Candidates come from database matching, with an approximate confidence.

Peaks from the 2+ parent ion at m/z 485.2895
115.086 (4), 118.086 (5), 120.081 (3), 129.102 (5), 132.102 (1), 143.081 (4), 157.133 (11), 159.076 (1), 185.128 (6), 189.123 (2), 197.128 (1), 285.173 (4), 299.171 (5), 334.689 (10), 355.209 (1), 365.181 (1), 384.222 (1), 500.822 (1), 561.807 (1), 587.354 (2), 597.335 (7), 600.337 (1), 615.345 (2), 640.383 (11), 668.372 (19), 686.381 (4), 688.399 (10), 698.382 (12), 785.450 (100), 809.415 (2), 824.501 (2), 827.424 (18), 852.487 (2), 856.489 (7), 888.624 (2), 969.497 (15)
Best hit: LAPTRELAV
How sure: 60%
Next best: LAPTREIAV [40%]
I/L variants: identical fragment masses.
Neutral mass: 968.564 Da
Explained peaks (top candidate):
y1: 118.086
a2: 157.133
b2: 185.128
y2: 189.123
y5-H2O²⁺: 285.173
b6²⁺: 334.689
PTR internal: 355.209
y7-H2O²⁺: 384.222
y5: 587.354
PTREL internal: 597.335
b6: 668.372
y6: 688.399
y7: 785.450
a8: 824.501
b8: 852.487
y8: 856.489

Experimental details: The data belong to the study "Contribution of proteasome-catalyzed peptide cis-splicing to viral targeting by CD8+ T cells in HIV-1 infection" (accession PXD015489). Organism(s): Homo sapiens. Conditions of this sample: strain: CD4.221 HLA-C*03:03 transfectant; material: B cell line cells; treatment: HIV-1 NL4-3 infection; extract: HLA class I-bound peptides (W6/32 immunoprecipitation). The peptides under study were measured in the absence of a protease digestion step. Acquisition instrument: Orbitrap Fusion Lumos.